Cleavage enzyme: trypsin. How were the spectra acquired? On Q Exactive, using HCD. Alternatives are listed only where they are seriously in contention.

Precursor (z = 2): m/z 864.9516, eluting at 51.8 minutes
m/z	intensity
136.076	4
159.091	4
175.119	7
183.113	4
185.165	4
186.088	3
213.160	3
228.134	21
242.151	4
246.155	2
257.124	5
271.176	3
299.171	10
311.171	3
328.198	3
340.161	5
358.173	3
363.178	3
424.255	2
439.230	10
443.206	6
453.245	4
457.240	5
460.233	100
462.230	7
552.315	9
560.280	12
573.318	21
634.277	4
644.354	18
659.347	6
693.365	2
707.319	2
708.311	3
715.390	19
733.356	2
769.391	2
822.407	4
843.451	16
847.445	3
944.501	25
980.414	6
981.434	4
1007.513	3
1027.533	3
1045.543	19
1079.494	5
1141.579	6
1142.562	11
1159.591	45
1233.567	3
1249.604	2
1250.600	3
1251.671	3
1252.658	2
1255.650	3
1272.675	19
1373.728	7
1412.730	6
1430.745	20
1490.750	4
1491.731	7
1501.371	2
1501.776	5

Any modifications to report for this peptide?
None to report.

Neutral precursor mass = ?
Mass (neutral) 1727.889 Da, computed as (m/z − 1.00728) × 2.

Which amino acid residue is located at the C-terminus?
Arginine (R).

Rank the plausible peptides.
GAVAGTLNTTQAALPGMR (confidence 0.90)

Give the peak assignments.
175.12 is y1 +R, 363.18 is y3 +GM, 460.23 is y4 +P, 573.32 is y5 +L, 644.35 is y6 +A, 715.39 is y7 +A, 843.45 is y8 +Q, 944.50 is y9 +T, 1045.54 is y10 +T, 1159.59 is y11 +N, 1272.68 is y12 +L, 1373.73 is y13 +T, 1430.75 is y14 +G, 1501.78 is y15 +A, 228.13 is b3 +GAV, 299.17 is b4 +A, 457.24 is b6 +GT, 443.21 is y4-17, 1027.53 is y10-18, 1141.58 is y11-18, 1142.56 is y11-17, 1255.65 is y12-17, 1412.73 is y14-18, 439.23 is b6-18, 552.32 is b7-18, 1251.67 is b14-18, 1252.66 is b14-17, 271.18 is a4, 242.15 is internal AVA

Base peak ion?
Peak at m/z 460.233, assigned y4: the last 4 residues (PGMR), charge 1+.

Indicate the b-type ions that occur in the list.
b3, b4 and b6.